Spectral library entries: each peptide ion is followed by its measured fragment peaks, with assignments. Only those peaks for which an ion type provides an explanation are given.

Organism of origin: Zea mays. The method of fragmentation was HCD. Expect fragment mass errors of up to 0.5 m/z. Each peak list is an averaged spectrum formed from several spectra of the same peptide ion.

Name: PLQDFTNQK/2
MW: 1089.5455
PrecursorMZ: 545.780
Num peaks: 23
120.11 30 Imm-F
129.14 31 y(1)-H2O or y(2)-H2O^2
147.07 18 y(1)
183.09 100 a(2)
211.11 31 b(2)
258.06 19 y(2)-NH3
275.10 8 y(2)
339.12 15 b(3)
372.16 8 y(3)-NH3
389.13 16 y(3)
454.12 14 b(4)
490.23 19 y(4)
584.25 11 b(5)-NH3
637.25 23 y(5)
638.22 7 y(5) M+1
752.30 27 y(6)
753.35 13 y(6) M+1
863.34 37 y(7)-NH3
864.29 15 y(7)-NH3 M+1
880.32 48 y(7)
881.28 17 y(7) M+1
993.41 29 y(8)
994.47 13 y(8) M+1
How sure: confident